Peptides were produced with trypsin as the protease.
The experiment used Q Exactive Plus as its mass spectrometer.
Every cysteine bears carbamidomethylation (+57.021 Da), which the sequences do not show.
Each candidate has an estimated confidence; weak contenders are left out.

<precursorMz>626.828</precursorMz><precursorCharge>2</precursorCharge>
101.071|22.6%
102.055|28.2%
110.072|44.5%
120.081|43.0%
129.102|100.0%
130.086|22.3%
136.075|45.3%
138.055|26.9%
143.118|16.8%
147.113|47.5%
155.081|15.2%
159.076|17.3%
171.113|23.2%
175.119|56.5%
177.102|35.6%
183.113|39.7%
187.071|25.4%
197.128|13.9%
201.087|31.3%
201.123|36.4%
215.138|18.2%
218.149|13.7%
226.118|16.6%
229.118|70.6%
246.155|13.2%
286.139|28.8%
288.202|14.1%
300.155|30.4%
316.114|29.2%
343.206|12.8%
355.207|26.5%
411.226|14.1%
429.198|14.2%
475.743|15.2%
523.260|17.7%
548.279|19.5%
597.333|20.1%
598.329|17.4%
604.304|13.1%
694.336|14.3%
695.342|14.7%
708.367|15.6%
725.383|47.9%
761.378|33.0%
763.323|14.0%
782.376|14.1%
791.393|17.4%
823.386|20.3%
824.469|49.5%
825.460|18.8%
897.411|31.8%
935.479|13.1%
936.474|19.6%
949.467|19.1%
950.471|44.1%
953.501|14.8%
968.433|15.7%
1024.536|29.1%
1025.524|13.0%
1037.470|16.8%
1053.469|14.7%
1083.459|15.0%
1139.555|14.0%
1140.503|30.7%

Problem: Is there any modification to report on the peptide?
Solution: Yes (deamidation on Q4).

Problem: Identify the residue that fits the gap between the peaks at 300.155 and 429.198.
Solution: That is a gap of 129.043, so it matches glutamine (Q) with deamidation (residue mass 129.043).

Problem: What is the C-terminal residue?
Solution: K = lysine.

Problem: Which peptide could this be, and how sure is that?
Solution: {"LDAQ[Deamidated]VQELHAK": "99%"}

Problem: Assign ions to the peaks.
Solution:
- y1, 147.113
- y2, 218.149
- y3, 355.207
- y5, 597.333
- y6, 725.383
- y7, 824.469
- y8, 953.501
- y9, 1024.536
- y10, 1139.555
- b2, 229.118
- b3, 300.155
- b4, 429.198
- y1-H2O, 129.102
- y1-NH3, 130.086
- y6-NH3, 708.367
- y8-H2O, 935.479
- y8-NH3, 936.474
- a2, 201.123
- int(DAQ[Deamidated]), 316.114
- immonium Q, 101.071
- immonium E, 102.055
- immonium H, 110.072

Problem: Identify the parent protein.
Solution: Myosin-10 (Myh10, Q61879), residues 1257 to 1267.